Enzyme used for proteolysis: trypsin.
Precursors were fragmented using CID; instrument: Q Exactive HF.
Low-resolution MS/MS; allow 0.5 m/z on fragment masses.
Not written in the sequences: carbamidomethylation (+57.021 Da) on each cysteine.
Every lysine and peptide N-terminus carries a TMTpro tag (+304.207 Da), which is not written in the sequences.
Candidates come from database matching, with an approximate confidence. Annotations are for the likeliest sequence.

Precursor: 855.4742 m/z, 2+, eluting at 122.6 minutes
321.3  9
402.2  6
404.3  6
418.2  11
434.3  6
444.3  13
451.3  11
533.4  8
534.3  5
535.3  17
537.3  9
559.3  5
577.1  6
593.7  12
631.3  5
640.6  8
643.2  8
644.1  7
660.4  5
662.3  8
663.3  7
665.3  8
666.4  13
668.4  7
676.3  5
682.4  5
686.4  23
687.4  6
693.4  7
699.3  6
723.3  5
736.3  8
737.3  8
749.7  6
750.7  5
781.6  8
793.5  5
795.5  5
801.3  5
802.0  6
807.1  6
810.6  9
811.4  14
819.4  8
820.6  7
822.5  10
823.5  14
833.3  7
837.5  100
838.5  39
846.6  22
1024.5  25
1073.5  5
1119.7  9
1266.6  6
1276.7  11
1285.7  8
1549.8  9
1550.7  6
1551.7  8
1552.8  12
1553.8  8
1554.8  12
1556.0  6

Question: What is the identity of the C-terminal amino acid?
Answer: R, arginine.

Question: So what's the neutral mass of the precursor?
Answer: The value is 1708.934 Da, the product of (m/z − 1.00728) and 2.

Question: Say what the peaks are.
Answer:
1024.5 b6
686.4 y6
846.6 parent-18(2+)
444.3 y4
1276.7 y11
1119.7 b7-18
781.6 b4
434.3 b1
1266.6 b8
687.4 y6 isotope
801.3 y7

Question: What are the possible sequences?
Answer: EFSLQDIEVLGR, 99%

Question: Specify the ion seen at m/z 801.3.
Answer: Identity of m/z 801.3: y7 - the last 7 residues (DIEVLGR), charge 1+.

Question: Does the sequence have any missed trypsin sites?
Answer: There are none.

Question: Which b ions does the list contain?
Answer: b1, b4, b6 and b8.

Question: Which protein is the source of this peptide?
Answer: Granule associated Rac and RHOG effector protein 1 (GARRE1, O15063), residues 158 to 169.